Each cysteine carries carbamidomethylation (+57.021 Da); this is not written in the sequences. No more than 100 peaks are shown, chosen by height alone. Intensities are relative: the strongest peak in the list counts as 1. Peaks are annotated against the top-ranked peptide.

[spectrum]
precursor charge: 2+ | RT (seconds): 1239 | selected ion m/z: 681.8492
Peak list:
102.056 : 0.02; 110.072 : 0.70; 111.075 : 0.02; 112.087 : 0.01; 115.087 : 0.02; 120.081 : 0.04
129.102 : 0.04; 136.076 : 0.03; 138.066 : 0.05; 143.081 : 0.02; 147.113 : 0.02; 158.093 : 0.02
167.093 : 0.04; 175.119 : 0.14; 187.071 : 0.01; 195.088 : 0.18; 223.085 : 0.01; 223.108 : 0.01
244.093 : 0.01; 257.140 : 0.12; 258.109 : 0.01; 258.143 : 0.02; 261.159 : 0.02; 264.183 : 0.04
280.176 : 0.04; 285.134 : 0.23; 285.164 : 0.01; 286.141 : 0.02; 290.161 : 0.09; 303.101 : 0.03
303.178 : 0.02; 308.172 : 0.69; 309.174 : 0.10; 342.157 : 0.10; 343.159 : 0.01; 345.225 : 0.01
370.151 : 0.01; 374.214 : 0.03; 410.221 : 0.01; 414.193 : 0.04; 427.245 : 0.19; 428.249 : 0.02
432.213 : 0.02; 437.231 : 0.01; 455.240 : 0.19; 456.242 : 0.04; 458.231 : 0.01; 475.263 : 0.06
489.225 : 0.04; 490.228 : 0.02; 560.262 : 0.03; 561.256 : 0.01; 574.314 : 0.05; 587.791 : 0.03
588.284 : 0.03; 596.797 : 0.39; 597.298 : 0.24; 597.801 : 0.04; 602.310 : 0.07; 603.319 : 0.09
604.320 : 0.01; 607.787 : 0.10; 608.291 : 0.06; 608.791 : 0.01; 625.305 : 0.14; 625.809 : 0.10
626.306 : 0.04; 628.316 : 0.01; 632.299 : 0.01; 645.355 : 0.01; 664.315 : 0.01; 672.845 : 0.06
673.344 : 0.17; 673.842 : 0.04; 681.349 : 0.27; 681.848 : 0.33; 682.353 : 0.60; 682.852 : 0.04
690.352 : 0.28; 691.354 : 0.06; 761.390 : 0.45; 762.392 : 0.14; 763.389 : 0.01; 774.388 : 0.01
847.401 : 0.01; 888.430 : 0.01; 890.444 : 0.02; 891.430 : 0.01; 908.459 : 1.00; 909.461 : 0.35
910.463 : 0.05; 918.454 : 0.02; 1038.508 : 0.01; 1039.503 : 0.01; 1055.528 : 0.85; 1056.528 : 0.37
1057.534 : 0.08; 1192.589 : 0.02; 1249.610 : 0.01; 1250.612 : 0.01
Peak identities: 175.119 y1 +R | 303.178 y2 +Q | 374.214 y3 +A | 475.263 y4 +T | 603.319 y5 +Q | 690.352 y6 +S | 761.390 y7 +A | 908.459 y8 +F | 1055.528 y9 +F | 1192.589 y10 +H | 596.797 y10(2+) | 1249.610 y11 +G | 625.305 y11(2+) | 308.172 b3 +IGH | 455.240 b4 +F | 602.310 b5 +F | 673.344 b6 +A | 888.430 b8 +SQ | 158.093 y1-NH3 | 285.164 y2-H2O | 458.231 y4-NH3 | 890.444 y8-H2O | 891.430 y8-NH3 | 1038.508 y9-NH3 | 587.791 y10-H2O(2+) | 588.284 y10-NH3(2+) | 290.161 b3-H2O | 437.231 b4-H2O | 280.176 a3 | 427.245 a4 | 574.314 a5 | 645.355 a6 | 672.845 precursor-H2O(2+) | 681.848 precursor(2+) | 167.093 internal GH-CO | 195.088 internal GH | 257.140 internal HF-CO | 285.134 internal HF | 342.157 internal GHF | 489.225 internal GHFF | 110.072 imm. H | 112.087 imm. R-NH3 | 120.081 imm. F | 111.075 imm. H iso1 | 258.143 internal HF-CO iso1 | 286.141 internal HF iso1 | 309.174 b3 iso1 | 343.159 internal GHF iso1 | 428.249 a4 iso1 | 456.242 b4 iso1 | 490.228 internal GHFF iso1 | 597.298 y10(2+) iso1 | 597.801 y10(2+) iso2 | 604.320 y5 iso1 | 625.809 y11(2+) iso1 | 626.306 y11(2+) iso2 | 691.354 y6 iso1 | 762.392 y7 iso1 | 763.389 y7 iso2 | 909.461 y8 iso1 | 910.463 y8 iso2 | 1039.503 y9-NH3 iso1 | 1056.528 y9 iso1 | 1057.534 y9 iso2 | 1250.612 y11 iso1
Interpretation: IGHFFASQTAQR
Match probability: 99%
Chemical formula: C61H91N19O17; Precursor mass error: -0.1 ppm; Protein: Insulin-like growth factor 2 mRNA-binding protein 2 (IGF2BP2, Q9Y6M1); Location: 562-573

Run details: The biological material was derived from Homo sapiens. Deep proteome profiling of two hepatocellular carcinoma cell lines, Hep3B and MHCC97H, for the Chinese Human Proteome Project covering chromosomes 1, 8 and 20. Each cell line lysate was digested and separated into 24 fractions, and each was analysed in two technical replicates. Recorded for this sample: run type: fraction series; strain: Hep3B; material: cells; health: hepatocellular carcinoma; method: Q Exactive, data-dependent LC-MS/MS; fraction: fraction 17. Fragmentation method: HCD.